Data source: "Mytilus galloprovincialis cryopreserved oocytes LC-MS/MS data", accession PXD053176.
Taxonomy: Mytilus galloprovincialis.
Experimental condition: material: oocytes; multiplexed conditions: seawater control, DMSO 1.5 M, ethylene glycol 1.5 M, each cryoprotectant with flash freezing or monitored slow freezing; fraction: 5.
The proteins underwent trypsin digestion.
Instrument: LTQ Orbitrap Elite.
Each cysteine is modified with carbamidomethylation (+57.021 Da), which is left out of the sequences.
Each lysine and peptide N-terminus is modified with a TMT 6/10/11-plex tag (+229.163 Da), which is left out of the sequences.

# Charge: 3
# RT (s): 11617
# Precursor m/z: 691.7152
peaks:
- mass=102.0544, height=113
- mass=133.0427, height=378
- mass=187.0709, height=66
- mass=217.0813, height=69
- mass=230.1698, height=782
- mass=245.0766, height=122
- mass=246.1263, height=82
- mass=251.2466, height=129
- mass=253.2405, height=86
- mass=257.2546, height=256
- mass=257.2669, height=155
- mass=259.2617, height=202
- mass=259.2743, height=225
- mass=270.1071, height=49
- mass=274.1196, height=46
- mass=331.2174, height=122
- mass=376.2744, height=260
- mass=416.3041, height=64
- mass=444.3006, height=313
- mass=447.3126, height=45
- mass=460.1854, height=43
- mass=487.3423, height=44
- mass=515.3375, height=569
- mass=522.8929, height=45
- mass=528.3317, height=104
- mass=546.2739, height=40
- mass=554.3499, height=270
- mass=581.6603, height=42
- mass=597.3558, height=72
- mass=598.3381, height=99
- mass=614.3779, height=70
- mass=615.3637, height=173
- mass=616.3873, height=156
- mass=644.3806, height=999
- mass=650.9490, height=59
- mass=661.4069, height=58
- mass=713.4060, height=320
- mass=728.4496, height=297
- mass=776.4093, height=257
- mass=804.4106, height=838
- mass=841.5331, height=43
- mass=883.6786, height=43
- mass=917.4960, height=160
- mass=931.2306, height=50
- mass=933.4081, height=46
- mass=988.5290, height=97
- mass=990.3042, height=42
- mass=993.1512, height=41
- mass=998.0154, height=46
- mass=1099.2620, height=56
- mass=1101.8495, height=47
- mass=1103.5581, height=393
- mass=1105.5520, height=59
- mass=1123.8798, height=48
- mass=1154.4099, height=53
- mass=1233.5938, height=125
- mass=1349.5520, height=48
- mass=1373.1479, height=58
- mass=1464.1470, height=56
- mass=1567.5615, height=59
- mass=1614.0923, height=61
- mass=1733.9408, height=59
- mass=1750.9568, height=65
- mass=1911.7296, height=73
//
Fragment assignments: 376.27 [y1 +K]; 447.31 [y2 +A]; 615.36 [y4 +N[Ammonia-loss]A]; 728.45 [y5 +I]; 841.53 [y6 +L]; 331.22 [b1 +T]; 444.30 [b2 +I]; 515.34 [b3 +A]; 644.38 [b4 +E]; 804.41 [b5 +C]; 917.50 [b6 +L]; 988.53 [b7 +A]; 1103.56 [b8 +D]; 597.36 [y4-H2O]; 598.34 [y4-NH3]; 416.30 [a2]; 487.34 [a3]; 616.39 [a4]; 187.07 [int. AD]; 217.08 [int. DE-CO]; 245.08 [int. DE]; 246.13 [int. CL-CO]; 274.12 [int. CL]; 460.19 [int. CLAD]; 102.05 [imm(E)]; 133.04 [imm(C(cam))]; 230.17 [cleaved tag]
Rank 1: TIAECLADELIN[Ammonia-loss]AAK, probability 0.75 / something unlisted, probability 0.25